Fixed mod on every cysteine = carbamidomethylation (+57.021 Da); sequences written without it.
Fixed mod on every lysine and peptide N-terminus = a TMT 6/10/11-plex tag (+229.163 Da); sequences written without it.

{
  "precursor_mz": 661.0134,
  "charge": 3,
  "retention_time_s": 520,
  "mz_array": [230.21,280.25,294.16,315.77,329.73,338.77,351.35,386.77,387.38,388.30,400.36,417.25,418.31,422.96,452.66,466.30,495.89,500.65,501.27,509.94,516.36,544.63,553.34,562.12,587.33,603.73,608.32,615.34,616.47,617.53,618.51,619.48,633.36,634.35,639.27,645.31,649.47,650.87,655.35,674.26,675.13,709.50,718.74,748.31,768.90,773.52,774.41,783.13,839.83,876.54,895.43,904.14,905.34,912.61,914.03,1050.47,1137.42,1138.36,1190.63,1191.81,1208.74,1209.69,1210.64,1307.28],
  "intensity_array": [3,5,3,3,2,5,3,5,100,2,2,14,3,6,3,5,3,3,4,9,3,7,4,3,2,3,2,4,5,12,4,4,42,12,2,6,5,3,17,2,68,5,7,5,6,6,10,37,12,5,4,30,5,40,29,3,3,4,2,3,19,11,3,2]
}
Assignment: KADASSSQDSELER (0.99)
Elemental formula: C75[13C]8H139N21[15N]2O32; Monoisotopic mass: 1980.0166 Da; Precursor mass error: +0.9 ppm; Cleavages seen: 11 of 13; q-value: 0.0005; From protein: Protein phosphatase EYA3 (Eya3, P97480); Taxon: Mus musculus; Measured neutral mass: 1980.018 Da; Order taken from the database: A2-D3, S10-E11
Fragment matches: b3++ at 387.38, y3 at 417.25, y3 isotope at 418.31, b6++ at 509.94, b7++ at 553.34, b1 at 587.33, y5-H2O at 615.34, b8++ at 617.53, y5 at 633.36, y5 isotope at 634.35, precursor-H2O+++ at 655.35, b9++ at 675.13, y6 at 748.31, b3 at 773.52, b11++ at 783.13, b12++ at 839.83, y7 at 876.54, b13++ at 904.14, y9 at 1050.47, y10 at 1137.42, y11 at 1208.74, y11 isotope at 1209.69

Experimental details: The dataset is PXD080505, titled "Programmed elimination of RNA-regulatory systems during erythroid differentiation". Species listed for the study: Homo sapiens and Mus musculus. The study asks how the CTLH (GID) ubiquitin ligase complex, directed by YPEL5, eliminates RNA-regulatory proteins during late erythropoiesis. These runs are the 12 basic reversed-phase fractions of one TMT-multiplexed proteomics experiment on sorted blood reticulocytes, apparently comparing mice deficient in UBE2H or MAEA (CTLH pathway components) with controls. enzyme=trypsin. Tandem mass spectra were obtained by CID. Fragment tolerance: 0.5 m/z.